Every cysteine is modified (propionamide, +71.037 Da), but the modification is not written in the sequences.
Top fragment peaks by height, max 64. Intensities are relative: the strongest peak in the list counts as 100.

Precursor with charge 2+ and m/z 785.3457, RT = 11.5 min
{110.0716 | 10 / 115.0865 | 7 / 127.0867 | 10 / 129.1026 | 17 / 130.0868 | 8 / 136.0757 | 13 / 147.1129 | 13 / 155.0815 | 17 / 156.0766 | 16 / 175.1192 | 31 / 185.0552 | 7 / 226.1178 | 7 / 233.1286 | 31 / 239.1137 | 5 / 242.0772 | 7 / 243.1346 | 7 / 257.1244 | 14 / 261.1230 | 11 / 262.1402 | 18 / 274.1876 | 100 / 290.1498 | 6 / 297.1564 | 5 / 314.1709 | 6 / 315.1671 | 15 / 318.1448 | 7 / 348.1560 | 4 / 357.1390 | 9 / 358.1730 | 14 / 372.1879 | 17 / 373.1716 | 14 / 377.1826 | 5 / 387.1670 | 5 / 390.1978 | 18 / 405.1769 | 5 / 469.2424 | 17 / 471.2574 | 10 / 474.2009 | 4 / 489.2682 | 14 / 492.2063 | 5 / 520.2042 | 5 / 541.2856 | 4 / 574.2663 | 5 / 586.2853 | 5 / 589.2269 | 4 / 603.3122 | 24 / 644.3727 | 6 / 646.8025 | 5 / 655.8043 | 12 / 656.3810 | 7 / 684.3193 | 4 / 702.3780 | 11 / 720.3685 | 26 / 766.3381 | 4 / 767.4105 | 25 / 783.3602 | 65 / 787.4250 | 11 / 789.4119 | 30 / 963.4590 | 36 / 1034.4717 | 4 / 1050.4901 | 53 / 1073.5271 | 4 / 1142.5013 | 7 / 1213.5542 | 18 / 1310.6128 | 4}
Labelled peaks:
147.11  y1
262.14  y2
390.20  y3
489.27  y4
603.31  y5
702.38  y6
789.41  y7
963.46  y8
1050.49  y9
1213.55  y10
1310.61  y11
655.80  y11 2+
684.32  y12 2+
357.14  b4
520.20  b5
129.10  y1-H2O
130.09  y1-NH3
372.19  y3-H2O
373.17  y3-NH3
471.26  y4-H2O
586.29  y5-NH3
646.80  y11-H2O 2+
185.06  b2-H2O
242.08  b3-H2O
589.23  b6-H2O
492.21  a5
318.14  int. GPY
348.16  int. PYS
405.18  int. SGPY
136.08  immonium Y
First choice: DSGPYSCSVNVQDK [near certain, 99%]
Mods: only the fixed ones
Theoretical neutral mass: 1568.6777 Da
Precursor mass error: -0.5 ppm
Share of listed intensity explained: 44%
Bonds covered: 12 of 13
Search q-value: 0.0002
Species: Homo sapiens
Precursor neutral mass: 1568.677 Da
Order not fixed by the main ion series: D1-S2

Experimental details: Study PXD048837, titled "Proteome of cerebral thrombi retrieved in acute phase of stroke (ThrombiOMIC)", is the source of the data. Material from Homo sapiens was analysed. Proteins were proteolysed with trypsin. Data were collected with HCD fragmentation on Q Exactive.